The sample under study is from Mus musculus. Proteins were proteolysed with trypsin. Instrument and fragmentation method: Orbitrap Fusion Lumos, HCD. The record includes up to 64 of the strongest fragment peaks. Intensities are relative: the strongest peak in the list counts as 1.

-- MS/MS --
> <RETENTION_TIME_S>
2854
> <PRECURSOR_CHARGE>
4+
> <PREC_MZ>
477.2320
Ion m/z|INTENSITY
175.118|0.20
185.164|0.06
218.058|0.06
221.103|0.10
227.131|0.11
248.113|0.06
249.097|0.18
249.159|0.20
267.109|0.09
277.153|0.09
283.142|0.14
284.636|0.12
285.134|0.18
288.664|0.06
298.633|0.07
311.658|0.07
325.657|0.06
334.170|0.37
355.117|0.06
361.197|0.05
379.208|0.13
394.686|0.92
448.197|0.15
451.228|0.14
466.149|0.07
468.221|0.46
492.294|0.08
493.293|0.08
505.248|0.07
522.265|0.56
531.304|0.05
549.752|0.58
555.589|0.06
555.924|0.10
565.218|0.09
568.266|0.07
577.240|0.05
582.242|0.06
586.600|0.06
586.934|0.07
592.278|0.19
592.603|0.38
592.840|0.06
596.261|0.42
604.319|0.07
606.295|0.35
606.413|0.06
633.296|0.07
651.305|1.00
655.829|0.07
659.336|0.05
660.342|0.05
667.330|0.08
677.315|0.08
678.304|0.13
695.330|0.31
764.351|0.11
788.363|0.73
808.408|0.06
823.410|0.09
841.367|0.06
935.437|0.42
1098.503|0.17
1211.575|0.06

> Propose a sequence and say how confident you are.
LQHGC(cam)VLYFHEAFER
Match probability: 0.99
Alternative assignments: nothing close

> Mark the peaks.
y5+ 651.305 | y6++ 394.686 | y6+ 788.363 | y8++ 549.752 | y4+ 522.265 | y7++ 468.221 | y7+ 935.437 | b5+ 596.261 | y9++ 606.295 | b6+ 695.330 | internal-LY-CO 249.159 | y1+ 175.118 | internal-HE-H2O 249.097 | internal-FH 285.134 | y8+ 1098.503 | internal-YFH 448.197 | y3+ 451.228 | b3+ 379.208 | b6-NH3+ 678.304 | y12++ 764.351 | y13+++ 13C 555.924 | internal-HE 267.109 | internal-LY 277.153 | a6+ 667.330 | b6-H2O+ 677.315 | y5-H2O+ 633.296 | a5+ 568.266 | b5++ 298.633 | y10++ 655.829 | b7+ 808.408 | y9+ 1211.575 | internal-HGC(cam) 355.117 | internal-GC(cam) 218.058 | y13+++ 555.589 | internal-YFHE 577.240 | b3-H2O+ 361.197

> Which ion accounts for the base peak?
The ion y5+ accounts for m/z 651.305: the last 5 residues (EAFER), charge 1+.

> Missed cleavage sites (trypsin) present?
None were missed.

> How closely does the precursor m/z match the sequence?
The calculated value is m/z 477.2321, and the resulting error is -0.2 ppm.